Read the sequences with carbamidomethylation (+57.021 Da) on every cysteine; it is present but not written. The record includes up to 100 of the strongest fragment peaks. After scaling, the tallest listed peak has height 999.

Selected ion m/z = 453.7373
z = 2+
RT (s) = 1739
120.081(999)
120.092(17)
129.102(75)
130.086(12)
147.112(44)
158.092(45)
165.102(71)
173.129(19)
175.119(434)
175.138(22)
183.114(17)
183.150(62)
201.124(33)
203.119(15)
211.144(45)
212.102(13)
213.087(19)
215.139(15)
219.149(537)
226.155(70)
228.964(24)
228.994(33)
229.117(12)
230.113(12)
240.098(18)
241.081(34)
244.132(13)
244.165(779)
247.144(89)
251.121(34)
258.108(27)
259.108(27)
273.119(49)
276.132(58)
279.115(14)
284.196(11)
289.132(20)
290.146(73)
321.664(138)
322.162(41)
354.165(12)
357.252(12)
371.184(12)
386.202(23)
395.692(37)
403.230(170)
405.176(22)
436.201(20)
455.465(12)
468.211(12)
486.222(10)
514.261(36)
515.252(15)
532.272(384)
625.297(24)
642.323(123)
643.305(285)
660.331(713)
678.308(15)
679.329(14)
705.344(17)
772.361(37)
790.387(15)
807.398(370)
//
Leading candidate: VFQELDR
Probability correct: 99%
Monoisotopic mass: 905.4607 Da; Explained intensity: 73%; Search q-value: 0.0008; Neutral mass: 905.460 Da; Order not shown by the fragments: none
Peak assignments:
* 120.081 = Imm-F
* 660.331 = y5
* 219.149 = a2
* 175.119 = y1
* 532.272 = y4
* 807.398 = y6
* 643.305 = y5-NH3
* 403.230 = y3
* 321.664 = y5-H2O 2+
* 642.323 = y5-H2O
* 247.144 = b2
* 290.146 = y2
* 276.132 = int. FQ
* 273.119 = y2-NH3
* 158.092 = y1-NH3
* 395.692 = y6-NH3 2+
* 514.261 = y4-H2O
* 201.124 = int. LD-CO
* 258.108 = int. QE
* 386.202 = y3-NH3
* 405.176 = int. FQE
* 240.098 = int. QE-H2O
* 230.113 = int. QE-CO
* 229.117 = int. LD
* 486.222 = int. QELD

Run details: Digestion protease: trypsin. Instrument: Orbitrap Exploris 480, HCD.